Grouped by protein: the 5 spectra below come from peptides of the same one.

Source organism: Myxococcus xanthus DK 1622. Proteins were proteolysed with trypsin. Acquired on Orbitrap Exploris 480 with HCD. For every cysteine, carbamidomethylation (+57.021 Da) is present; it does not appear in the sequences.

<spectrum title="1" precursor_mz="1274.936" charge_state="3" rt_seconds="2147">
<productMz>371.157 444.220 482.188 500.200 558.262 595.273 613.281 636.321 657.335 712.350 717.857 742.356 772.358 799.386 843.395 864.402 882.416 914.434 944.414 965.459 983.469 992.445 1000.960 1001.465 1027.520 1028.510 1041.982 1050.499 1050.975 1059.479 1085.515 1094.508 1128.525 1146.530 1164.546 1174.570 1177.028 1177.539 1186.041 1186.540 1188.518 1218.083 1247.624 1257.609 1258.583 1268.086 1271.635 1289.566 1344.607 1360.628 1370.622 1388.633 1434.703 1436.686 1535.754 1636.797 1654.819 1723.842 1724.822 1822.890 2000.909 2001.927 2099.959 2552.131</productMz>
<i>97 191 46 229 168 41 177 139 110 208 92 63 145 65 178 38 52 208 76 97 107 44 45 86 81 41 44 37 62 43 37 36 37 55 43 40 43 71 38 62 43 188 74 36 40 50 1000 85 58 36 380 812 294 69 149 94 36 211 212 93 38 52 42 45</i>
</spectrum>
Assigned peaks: 444.220 y4, 558.262 y5 +N, 657.335 y6 +V, 772.358 y7 +D, 914.434 y9 +AA, 1027.520 y10 +L, 1174.570 y11 +F, 1271.635 y12 +P, 636.321 y12^2, 1434.703 y13 +Y, 717.857 y13^2, 1535.754 y14 +T, 1636.797 y15 +T, 1723.842 y16 +S, 1822.890 y17 +V, 1218.083 y23^2, 742.356 b7, 843.395 b8 +T, 1059.479 b10 +TD, 1188.518 b11 +E, 1289.566 b12 +T, 1388.633 b13 +V, 944.414 b18^2, 2000.909 b19 +I, 1000.960 b19^2, 2099.959 b20 +V, 1050.499 b20^2, 2552.131 b24, 1370.622 b13-H2O, 1186.041 b23-H2O^2, 371.157 internal-PGTD, 500.200 internal-PGTDE, 613.281 internal-PGTDEI, 1001.465 b19^2 M+1, 1186.540 b23-H2O^2 M+1, 2001.927 b19 M+1
Possible peptides:
#1 EGGTFHITTDETVPGTDEIVSTTYPFLAADVNPGDR | 99%

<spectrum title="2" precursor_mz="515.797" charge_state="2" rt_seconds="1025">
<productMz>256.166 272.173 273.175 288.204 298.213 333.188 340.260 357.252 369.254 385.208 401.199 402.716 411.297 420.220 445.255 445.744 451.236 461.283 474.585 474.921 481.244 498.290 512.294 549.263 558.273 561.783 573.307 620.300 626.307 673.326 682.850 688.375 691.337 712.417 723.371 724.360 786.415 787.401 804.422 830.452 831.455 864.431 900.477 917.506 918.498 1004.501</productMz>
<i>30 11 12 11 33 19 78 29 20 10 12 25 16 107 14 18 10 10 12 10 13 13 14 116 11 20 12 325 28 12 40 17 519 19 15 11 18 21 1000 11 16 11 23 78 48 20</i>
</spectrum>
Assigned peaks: 333.188 y3 +SAR, 420.220 y4 +S, 549.263 y5 +E, 620.300 y6 +A, 691.337 y7 +A, 804.422 y8 +L, 402.716 y8^2, 917.506 y9 +I, 340.260 b3 +IIL, 411.297 b4 +A, 673.326 y7-H2O, 786.415 y8-H2O, 787.401 y8-NH3, 900.477 y9-NH3, 256.166 internal-LAA, 298.213 internal-ILA, 385.208 internal-LAAE
Possible peptides:
#1 IILAAESSAR | 99%

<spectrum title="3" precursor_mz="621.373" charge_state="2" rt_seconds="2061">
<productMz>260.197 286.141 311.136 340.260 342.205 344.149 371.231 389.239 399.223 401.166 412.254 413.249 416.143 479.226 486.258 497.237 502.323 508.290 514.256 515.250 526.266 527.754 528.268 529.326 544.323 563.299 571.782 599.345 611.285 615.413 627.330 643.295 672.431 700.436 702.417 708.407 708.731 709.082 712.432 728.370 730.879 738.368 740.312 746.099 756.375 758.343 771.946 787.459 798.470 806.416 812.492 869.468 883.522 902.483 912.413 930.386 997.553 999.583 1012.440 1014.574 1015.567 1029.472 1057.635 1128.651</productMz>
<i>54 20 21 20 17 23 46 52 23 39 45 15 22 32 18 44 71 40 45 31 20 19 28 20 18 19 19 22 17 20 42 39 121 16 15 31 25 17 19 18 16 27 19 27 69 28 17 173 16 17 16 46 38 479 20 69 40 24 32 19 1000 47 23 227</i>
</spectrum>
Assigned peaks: 260.197 y2 +LK, 389.239 y3 +E, 502.323 y4 +L, 615.413 y5 +L, 672.431 y6 +G, 787.459 y7 +D, 902.483 y8 +D, 1015.567 y9 +L, 508.290 y9^2, 1128.651 y10 +L, 340.260 b3 +ILL, 627.330 b6 +DDG, 371.231 y3-H2O, 997.553 y9-H2O, 286.141 internal-DGL, 342.205 internal-LLD, 399.223 internal-DGLL, 401.166 internal-LDDG
Possible peptides:
#1 ILLDDGLLELK | 99%

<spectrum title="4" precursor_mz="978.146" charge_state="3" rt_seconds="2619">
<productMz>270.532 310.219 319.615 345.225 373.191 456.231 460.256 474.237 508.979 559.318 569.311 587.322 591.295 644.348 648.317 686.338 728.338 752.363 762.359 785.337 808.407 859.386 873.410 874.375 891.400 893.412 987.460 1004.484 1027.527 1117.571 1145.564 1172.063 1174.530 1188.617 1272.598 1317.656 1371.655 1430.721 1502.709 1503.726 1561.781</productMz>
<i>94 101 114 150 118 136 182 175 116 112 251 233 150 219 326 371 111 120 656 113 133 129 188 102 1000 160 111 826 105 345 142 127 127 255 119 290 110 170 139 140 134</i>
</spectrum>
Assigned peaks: 345.225 y3 +VAR, 460.256 y4 +D, 591.295 y5 +M, 648.317 y6 +G, 762.359 y7 +N, 891.400 y8 +E, 1004.484 y9 +L, 1117.571 y10 +L, 1188.617 y11 +A, 1317.656 y12 +E, 1430.721 y13 +L, 1561.781 y14 +M, 373.191 b3 +IVC, 474.237 b4 +T, 587.322 b5 +L, 644.348 b6 +G, 1027.527 b10, 1371.655 b13 +SQE, 1502.709 b14 +M, 874.375 y8-NH3, 987.460 y9-NH3, 456.231 b4-H2O, 569.311 b5-H2O
Possible peptides:
#1 IVCTLGPASQSQEMLEALLENGMDVAR | 99%

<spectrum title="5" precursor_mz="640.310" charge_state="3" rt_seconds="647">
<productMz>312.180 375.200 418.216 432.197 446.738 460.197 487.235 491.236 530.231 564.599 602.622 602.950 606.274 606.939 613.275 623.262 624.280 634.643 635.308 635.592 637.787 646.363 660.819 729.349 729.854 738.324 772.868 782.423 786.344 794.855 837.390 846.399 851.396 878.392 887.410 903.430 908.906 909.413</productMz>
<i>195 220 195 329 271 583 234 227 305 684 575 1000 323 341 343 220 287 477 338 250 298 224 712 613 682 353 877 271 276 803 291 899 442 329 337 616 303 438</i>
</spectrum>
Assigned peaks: 782.423 y7, 660.819 y12^2, 729.349 y13^2 +H, 772.868 y14^2 +S, 846.399 y15^2 +F, 564.599 y15^3, 903.430 y16^2 +N, 602.622 y16^3, 375.200 b3 +LNF, 637.787 b11^2, 794.855 b14^2 +AEN, 851.396 b15^2 +I, 446.738 y8-H2O^2, 837.390 y15-H2O^2, 432.197 b8-NH3^2, 786.344 b14-NH3^2, 878.392 b16-NH3^2, 634.643 precursor-NH3^3, 729.854 y13^2 M+1
Possible peptides:
#1 LNFSHGSHEQHAENIAK | 99%

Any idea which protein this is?
Pyruvate kinase (pyk, Q1CYU9).

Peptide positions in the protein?
IVCTLGPASQSQEMLEALLENGMDVAR (6-32), LNFSHGSHEQHAENIAK (33-49), EGGTFHITTDETVPGTDEIVSTTYPFLAADVNPGDR (86-121), ILLDDGLLELK (122-132), IILAAESSAR (330-339).

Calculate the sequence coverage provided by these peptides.
Out of 477 residues, 101; that is 21%.